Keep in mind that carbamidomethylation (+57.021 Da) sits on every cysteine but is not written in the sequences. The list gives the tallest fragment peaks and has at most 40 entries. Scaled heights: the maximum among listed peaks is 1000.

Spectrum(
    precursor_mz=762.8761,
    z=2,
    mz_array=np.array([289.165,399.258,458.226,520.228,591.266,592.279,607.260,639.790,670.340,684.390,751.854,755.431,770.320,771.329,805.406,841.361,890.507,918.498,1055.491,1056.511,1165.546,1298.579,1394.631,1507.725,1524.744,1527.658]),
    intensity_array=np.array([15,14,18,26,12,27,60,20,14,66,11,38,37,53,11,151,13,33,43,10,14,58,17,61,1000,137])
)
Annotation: [(289.17, "y(2) +NR"), (520.23, "y(4) +CA"), (607.26, "y(5) +S"), (770.32, "y(6) +Y"), (841.36, "y(7) +A"), (1055.49, "y(8) +K(+86.04)"), (592.28, "y(9)(2+) +Q"), (1298.58, "y(10) +D"), (684.39, "b(5)"), (755.43, "b(6) +A"), (918.50, "b(7) +Y"), (1165.55, "b(9) +SC"), (1394.63, "y(11)-17"), (1524.74, "p"), (458.23, "internal DQK(+86.04)")]
Best candidate: ILDQK(+86.04)AYSCANR
Conf.: 90%
Competing matches: none
Calculated mass: 1523.7402 Da
From protein: Collagen alpha-1(XV) chain (Col15a1, O35206)
Position in protein: 1340-1351
Residues whose order the peaks leave open: N11-R12

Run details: Biological source: Mus musculus. The sample: material: kidney. The peptides come from proteins digested with trypsin. Measurements were performed with timsTOF Pro as the instrument. Fragments with a clear isotope pattern were recalculated as singly charged ions.